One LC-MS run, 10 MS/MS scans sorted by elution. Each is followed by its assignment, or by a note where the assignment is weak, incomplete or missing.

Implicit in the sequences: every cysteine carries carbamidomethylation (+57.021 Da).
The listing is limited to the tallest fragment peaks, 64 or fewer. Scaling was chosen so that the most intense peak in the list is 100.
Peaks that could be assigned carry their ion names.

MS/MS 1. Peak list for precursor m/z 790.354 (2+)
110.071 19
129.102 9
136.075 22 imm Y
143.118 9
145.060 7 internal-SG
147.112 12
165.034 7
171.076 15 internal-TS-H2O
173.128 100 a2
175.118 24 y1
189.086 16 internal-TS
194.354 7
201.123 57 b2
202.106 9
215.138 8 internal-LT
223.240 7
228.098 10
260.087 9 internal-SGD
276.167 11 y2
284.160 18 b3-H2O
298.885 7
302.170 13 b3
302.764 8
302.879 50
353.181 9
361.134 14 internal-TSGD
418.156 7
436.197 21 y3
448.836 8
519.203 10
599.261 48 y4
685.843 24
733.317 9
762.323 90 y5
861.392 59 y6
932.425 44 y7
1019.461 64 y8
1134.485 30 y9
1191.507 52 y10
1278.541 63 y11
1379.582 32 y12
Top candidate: SLTSGDSAVYYCTR, probability 75%

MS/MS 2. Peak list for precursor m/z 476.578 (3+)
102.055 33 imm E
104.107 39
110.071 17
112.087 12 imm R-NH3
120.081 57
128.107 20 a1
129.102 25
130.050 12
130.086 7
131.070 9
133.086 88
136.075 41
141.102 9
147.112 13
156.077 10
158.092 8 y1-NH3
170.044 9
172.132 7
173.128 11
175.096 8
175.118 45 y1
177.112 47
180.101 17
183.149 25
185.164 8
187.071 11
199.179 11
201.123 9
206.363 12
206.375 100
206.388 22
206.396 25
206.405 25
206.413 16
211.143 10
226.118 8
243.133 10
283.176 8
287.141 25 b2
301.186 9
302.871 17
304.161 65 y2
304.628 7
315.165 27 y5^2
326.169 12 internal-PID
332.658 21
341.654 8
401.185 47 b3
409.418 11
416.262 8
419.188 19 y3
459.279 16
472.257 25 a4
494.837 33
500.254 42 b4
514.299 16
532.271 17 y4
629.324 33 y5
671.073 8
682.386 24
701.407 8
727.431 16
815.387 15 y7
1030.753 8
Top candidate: [Acetyl]-IMNVIGEPIDER, probability 90%
Intensity explained: 32%
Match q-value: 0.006
Residues whose order the peaks leave open: I1-M2, G6-E7

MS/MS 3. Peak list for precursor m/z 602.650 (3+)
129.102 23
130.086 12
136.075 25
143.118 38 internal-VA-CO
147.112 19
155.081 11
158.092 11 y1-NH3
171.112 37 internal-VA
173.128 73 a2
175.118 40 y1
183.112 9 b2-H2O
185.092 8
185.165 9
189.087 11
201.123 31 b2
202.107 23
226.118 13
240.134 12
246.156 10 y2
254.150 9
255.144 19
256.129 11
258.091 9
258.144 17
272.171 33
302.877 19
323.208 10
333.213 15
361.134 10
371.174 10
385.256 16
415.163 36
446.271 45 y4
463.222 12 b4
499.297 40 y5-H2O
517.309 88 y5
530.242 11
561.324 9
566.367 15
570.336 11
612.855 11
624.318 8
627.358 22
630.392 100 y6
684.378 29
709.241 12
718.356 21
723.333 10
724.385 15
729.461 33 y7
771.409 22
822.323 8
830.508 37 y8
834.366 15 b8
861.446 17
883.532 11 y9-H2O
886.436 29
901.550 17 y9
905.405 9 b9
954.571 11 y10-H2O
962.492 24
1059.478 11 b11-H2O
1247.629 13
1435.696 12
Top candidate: ISVM[Dioxidation]GGEQAATVLATVAR, probability 90%
Intensity explained: 50%
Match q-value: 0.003
Residues whose order the peaks leave open: I1-S2, V3-M4, G5-Q8, T15-V16

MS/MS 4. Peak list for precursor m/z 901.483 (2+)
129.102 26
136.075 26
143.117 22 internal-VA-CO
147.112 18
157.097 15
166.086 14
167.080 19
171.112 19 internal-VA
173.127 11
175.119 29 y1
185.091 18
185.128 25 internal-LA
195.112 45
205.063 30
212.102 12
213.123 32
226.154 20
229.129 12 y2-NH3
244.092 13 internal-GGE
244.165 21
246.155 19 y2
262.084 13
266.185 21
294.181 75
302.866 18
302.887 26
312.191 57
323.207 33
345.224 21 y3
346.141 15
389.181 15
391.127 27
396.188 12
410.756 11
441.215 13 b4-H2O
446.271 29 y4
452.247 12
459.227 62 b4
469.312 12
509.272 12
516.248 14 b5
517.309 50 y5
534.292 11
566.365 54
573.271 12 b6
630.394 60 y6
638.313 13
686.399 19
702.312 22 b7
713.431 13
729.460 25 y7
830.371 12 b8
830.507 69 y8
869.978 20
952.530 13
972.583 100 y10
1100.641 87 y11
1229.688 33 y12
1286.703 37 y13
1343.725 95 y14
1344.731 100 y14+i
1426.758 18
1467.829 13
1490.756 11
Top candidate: [Formyl]-ISVMGGEQAATVLATVAR, probability 55% or IS[Formyl]VMGGEQAATVLATVAR, probability 15%
The doubt is over which residue is modified.

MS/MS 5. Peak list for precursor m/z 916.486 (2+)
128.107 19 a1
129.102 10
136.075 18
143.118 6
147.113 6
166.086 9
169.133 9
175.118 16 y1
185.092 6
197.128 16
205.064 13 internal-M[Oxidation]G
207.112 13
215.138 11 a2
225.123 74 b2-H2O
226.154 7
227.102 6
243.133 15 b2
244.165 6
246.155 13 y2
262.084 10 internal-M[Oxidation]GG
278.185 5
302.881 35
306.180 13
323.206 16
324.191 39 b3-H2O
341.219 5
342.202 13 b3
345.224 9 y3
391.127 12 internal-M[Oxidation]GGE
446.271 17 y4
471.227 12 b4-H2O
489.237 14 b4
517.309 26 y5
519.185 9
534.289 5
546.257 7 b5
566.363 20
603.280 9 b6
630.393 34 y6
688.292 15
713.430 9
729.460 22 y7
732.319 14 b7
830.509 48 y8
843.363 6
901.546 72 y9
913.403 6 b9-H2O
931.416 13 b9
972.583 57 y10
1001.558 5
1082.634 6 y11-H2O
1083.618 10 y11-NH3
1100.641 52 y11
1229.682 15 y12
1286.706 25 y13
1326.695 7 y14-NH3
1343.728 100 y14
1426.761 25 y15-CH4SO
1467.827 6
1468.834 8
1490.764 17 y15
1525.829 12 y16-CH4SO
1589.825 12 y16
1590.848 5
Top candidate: [Acetyl]-ISVM[Oxidation]GGEQAATVLATVAR, probability 75%

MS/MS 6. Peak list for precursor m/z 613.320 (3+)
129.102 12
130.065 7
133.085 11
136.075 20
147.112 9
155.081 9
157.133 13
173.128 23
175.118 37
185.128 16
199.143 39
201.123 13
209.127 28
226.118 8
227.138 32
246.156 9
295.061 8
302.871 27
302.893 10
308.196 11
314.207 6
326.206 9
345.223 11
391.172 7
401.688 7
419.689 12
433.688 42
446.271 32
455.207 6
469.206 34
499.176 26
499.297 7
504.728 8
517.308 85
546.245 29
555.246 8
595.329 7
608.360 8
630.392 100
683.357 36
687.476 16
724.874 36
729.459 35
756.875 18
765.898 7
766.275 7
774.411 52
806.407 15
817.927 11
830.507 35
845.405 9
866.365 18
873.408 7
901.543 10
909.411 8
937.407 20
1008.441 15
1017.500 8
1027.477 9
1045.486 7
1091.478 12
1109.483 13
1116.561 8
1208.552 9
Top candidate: no confident match

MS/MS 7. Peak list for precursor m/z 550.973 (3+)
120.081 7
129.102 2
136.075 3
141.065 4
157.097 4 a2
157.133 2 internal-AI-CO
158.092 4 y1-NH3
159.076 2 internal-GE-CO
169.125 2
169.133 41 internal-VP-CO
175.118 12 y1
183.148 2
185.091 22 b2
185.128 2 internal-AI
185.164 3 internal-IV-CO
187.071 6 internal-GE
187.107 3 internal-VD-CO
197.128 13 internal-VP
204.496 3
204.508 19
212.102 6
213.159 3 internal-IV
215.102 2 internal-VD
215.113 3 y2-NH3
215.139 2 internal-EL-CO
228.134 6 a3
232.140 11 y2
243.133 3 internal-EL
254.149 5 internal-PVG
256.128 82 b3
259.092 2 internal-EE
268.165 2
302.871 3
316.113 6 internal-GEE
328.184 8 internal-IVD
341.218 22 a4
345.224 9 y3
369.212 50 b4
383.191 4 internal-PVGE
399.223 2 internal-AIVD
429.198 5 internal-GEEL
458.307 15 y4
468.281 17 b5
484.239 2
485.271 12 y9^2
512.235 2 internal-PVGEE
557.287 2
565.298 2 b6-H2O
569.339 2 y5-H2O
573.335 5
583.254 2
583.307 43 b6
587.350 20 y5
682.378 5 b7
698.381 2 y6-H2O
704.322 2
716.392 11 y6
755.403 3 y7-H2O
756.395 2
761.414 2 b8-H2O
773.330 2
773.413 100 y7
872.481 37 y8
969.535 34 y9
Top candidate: [Delta:H(2)C(2)]-TGAIVDVPVGEELLGR, probability 90%
Intensity explained: 90%
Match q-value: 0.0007
Residues whose order the peaks leave open: T1-G2

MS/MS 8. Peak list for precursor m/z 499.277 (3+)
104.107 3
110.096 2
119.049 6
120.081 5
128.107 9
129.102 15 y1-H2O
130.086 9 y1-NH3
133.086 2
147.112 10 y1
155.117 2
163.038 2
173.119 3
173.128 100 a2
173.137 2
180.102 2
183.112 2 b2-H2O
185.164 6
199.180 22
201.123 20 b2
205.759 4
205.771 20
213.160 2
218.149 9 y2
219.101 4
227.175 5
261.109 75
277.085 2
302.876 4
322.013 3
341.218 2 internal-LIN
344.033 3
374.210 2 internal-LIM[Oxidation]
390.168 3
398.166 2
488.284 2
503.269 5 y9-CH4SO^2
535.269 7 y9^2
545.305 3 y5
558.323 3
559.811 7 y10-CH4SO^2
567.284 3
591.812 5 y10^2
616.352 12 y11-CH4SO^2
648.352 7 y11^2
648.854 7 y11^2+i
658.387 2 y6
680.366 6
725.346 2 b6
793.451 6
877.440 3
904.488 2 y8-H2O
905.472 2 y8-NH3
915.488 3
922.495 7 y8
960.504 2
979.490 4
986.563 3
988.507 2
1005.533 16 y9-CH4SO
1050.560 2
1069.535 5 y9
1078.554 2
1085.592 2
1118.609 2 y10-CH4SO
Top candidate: TVLIM[Oxidation]ELINNVAK and a sodium ion in place of a proton (+21.982 Da), position not fixed by the fragments, probability 90%

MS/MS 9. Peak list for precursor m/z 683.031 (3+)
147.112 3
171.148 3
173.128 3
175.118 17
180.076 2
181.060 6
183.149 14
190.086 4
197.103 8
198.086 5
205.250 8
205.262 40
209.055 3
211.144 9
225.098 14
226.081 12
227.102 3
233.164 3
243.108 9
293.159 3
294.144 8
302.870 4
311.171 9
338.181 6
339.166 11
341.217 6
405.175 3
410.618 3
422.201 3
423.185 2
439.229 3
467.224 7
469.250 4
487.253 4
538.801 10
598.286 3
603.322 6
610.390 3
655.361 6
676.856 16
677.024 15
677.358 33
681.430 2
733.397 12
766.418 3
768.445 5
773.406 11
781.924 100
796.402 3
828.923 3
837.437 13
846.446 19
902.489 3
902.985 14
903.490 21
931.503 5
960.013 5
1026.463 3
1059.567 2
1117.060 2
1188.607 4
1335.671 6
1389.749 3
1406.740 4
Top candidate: no reliable match

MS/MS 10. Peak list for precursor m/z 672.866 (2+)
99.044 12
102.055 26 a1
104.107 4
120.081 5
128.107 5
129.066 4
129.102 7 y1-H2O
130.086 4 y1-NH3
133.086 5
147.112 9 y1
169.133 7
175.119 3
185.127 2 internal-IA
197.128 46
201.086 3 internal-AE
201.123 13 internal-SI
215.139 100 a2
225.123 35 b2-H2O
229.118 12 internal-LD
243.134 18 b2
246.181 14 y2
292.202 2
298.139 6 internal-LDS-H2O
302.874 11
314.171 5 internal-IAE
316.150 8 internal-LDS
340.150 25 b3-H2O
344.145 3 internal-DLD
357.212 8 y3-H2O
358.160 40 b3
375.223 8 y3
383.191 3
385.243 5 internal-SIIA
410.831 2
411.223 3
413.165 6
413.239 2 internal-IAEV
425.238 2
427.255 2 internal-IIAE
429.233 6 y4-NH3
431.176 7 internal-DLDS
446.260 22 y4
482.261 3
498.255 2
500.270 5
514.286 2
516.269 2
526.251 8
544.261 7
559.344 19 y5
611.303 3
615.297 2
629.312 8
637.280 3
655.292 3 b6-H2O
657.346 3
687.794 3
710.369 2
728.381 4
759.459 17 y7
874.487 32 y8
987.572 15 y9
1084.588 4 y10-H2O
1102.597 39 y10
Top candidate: [Acetyl]-SLDLDSIIAEVK, probability 85%
Intensity explained: 74%
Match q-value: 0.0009
Residues whose order the peaks leave open: S1-L2, S6-I7

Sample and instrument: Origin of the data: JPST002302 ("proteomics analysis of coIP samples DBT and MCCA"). Taxon: Mus musculus. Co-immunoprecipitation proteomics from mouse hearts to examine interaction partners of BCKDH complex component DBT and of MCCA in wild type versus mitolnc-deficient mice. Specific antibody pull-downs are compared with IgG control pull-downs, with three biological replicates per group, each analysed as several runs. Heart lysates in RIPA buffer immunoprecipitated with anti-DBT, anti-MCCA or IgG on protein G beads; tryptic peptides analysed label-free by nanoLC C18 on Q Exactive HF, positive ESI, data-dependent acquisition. Sample details: treatment: anti-MCCA antibody pull-down. The proteins were cleaved with trypsin. Dissociation method: HCD.